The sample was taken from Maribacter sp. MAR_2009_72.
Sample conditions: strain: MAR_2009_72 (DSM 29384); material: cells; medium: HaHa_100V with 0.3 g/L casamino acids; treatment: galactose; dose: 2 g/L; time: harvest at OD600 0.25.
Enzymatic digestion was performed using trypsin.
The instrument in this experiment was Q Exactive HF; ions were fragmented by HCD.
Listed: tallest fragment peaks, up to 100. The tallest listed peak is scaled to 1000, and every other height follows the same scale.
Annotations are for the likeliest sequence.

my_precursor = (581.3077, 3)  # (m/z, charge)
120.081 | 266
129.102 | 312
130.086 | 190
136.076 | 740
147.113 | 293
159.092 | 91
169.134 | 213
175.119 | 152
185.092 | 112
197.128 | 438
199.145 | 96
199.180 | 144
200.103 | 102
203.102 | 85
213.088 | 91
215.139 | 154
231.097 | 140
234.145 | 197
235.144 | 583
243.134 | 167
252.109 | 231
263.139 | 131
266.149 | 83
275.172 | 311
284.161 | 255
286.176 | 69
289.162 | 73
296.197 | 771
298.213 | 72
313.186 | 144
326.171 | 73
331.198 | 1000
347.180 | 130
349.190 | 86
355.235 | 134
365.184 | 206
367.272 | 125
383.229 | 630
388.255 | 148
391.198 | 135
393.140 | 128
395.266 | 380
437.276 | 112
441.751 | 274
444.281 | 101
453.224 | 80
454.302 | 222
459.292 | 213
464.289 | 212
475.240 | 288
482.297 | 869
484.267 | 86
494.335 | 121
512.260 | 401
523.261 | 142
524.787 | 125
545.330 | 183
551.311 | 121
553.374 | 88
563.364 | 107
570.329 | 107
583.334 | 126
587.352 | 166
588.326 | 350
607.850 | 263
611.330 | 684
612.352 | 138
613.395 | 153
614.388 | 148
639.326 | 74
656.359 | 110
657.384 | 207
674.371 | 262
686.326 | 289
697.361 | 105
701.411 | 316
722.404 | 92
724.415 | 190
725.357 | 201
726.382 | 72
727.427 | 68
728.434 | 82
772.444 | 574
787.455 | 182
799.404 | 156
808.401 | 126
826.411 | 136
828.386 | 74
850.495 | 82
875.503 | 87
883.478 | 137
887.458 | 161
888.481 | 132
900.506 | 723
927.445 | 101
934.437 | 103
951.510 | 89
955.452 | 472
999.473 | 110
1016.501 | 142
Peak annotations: 147.11 y1 +K | 234.15 y2 +S | 331.20 y3 +P | 444.28 y4 +I | 545.33 y5 +T | 674.37 y6 +E | 787.46 y7 +L | 725.36 b5 | 826.41 b6 +T | 955.45 b7 +E | 129.10 y1-H2O | 130.09 y1-NH3 | 313.19 y3-H2O | 656.36 y6-H2O | 808.40 b6-H2O | 136.08 immonium Y
Interpretation: YREYLTELETIPSK (99%)
Modified residues: none
Molecular formula: C79H124N18O26
Explained intensity: 22%
Bond coverage: 9 of 13
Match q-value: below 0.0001
Measured neutral mass: 1740.901 Da